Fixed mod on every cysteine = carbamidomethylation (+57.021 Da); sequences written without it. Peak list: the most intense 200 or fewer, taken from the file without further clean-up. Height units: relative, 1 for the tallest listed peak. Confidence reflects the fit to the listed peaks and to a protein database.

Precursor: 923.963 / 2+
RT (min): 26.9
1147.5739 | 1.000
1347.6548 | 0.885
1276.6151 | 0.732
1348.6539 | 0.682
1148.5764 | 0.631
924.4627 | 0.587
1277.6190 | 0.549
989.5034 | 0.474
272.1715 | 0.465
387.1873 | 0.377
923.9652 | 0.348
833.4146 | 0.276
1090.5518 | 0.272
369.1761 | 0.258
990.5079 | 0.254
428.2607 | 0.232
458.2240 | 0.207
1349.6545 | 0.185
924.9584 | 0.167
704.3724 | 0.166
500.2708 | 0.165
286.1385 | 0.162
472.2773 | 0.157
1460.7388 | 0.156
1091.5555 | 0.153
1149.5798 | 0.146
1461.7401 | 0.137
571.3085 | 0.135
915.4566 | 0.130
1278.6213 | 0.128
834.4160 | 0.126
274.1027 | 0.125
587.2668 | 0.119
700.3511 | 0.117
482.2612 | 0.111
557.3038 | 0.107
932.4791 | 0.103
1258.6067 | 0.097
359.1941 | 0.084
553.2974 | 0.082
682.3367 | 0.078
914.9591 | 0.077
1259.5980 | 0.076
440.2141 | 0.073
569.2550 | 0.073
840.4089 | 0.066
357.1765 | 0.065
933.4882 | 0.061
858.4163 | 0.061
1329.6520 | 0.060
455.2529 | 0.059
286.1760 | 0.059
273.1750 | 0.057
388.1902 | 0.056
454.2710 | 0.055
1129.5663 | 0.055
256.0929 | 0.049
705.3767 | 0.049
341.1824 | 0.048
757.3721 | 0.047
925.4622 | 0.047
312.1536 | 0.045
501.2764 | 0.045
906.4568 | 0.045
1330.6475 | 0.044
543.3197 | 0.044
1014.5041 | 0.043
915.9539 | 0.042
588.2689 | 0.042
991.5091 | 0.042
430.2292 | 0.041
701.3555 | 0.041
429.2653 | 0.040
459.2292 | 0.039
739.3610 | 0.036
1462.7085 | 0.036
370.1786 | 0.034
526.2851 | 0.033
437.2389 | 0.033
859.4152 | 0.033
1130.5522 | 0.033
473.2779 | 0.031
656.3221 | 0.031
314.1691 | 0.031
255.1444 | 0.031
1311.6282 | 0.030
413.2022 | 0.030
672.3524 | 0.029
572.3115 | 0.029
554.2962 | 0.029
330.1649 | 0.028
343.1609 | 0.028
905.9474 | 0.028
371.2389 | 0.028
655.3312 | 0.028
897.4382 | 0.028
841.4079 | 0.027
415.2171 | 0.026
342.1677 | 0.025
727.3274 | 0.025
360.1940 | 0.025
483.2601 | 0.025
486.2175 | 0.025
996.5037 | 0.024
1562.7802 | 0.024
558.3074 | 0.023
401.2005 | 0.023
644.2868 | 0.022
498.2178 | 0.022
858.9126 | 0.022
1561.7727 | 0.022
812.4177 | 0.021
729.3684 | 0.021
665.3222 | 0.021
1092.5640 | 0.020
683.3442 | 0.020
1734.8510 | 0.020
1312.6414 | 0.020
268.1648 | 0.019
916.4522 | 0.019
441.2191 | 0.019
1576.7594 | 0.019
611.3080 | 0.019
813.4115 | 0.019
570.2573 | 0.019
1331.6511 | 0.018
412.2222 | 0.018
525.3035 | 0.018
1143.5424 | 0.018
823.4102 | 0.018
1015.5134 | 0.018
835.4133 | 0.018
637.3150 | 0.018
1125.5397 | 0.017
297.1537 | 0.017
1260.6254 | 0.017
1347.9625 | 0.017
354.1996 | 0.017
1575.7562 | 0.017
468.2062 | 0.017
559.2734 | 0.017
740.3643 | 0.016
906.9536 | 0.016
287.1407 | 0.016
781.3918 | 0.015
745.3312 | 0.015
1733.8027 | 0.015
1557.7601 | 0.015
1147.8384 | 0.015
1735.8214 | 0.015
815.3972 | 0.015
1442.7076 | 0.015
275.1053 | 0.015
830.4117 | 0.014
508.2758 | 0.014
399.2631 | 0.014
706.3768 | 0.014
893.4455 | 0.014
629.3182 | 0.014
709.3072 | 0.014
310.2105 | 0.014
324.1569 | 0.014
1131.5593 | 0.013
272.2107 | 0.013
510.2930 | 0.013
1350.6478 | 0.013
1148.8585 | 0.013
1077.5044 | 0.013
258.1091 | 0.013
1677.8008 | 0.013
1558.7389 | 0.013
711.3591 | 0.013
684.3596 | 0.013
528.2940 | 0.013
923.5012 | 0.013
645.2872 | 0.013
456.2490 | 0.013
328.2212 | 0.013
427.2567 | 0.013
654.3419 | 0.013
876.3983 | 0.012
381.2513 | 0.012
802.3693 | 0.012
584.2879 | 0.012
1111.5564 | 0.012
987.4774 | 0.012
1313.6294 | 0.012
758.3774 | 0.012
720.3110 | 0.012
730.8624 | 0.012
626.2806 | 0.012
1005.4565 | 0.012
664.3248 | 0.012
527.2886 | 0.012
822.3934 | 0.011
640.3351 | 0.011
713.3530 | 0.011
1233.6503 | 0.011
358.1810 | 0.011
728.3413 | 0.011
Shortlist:
- IGDTLAEGTGVEFEGVPR: very high, 99%
Matched intensity: 85%
Bonds covered: 14 of 17
Source protein: Peptide chain release factor 3 (prfC, Q1CZP6)
Position in protein: 375-392
Observed mass: 1845.911 Da
Ions assigned: 255.14 [y2-NH3], 256.09 [int GDT-H2O], 258.11 [int AEG], 268.16 [int TLA-H2O], 272.17 [y2], 273.18 [y2 M+1], 274.10 [int GDT], 275.11 [int GDT M+1], 286.14 [b3], 286.18 [int TLA], 287.14 [b3 M+1], 312.15 [int DTL-H2O], 314.17 [int LAE], 330.16 [int DTL], 359.19 [a4], 360.19 [a4 M+1], 369.18 [b4-H2O], 370.18 [b4-H2O M+1], 371.24 [y3], 387.19 [b4], 388.19 [b4 M+1], 401.20 [int DTLA], 415.22 [int TLAE], 428.26 [y4], 429.27 [y4 M+1], 472.28 [a5], 473.28 [a5 M+1], 482.26 [b5-H2O], 483.26 [b5-H2O M+1], 500.27 [b5], 501.28 [b5 M+1], 553.30 [b6-H2O], 554.30 [b6-H2O M+1], 557.30 [y5], 558.31 [y5 M+1], 571.31 [b6], 572.31 [b6 M+1], 665.32 [y13-H2O²⁺], 672.35 [a7], 682.34 [b7-H2O], 683.34 [b7-H2O M+1], 700.35 [b7], 701.36 [b7 M+1], 704.37 [y6], 705.38 [y6 M+1], 706.38 [y6 M+2], 739.36 [b8-H2O], 740.36 [b8-H2O M+1], 757.37 [b8], 758.38 [b8 M+1], 781.39 [y15²⁺], 815.40 [y7-H2O], 833.41 [y7], 834.42 [y7 M+1], 835.41 [y7 M+2], 840.41 [b9-H2O], 841.41 [b9-H2O M+1], 858.42 [b9], 859.42 [b9 M+1], 897.44 [b10-H2O], 914.96 [prec-H2O²⁺], 915.46 [prec-H2O²⁺ M+1], 915.95 [prec-H2O²⁺ M+2], 916.45 [prec-H2O²⁺ M+3], 923.97 [prec²⁺], 924.46 [prec²⁺ M+1], 924.96 [prec²⁺ M+2], 925.46 [prec²⁺ M+3], 932.48 [y8], 933.49 [y8 M+1], 989.50 [y9], 990.51 [y9 M+1], 991.51 [y9 M+2], 996.50 [b11-H2O], 1014.50 [b11], 1015.51 [b11 M+1], 1090.55 [y10], 1091.56 [y10 M+1], 1092.56 [y10 M+2], 1125.54 [b12-H2O], 1129.57 [y11-H2O], 1130.55 [y11-NH3], 1131.56 [y11-NH3 M+1], 1143.54 [b12], 1147.57 [y11], 1148.58 [y11 M+1], 1149.58 [y11 M+2], 1258.61 [y12-H2O], 1276.62 [y12], 1277.62 [y12 M+1], 1278.62 [y12 M+2], 1329.65 [y13-H2O], 1330.65 [y13-H2O M+1], 1331.65 [y13-H2O M+2], 1347.65 [y13], 1348.65 [y13 M+1], 1349.65 [y13 M+2], 1350.65 [y13 M+3], 1460.74 [y14], 1461.74 [y14 M+1], 1561.77 [y15], 1562.78 [y15 M+1], 1575.76 [b16], 1576.76 [b16 M+1]

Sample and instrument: Sample organism: Myxococcus xanthus DK 1622. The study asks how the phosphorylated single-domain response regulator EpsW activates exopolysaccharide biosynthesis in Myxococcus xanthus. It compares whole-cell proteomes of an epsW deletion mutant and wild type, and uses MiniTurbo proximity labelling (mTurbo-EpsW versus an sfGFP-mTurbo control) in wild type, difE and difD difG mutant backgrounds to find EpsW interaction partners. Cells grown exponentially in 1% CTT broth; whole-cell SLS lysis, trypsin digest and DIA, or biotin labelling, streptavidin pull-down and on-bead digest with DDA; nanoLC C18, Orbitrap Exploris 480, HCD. The sample: strain: DK1622 background; material: cells. The peptides result from digestion with trypsin. The measurements used Orbitrap Exploris 480 as the mass spectrometer and HCD for fragmentation.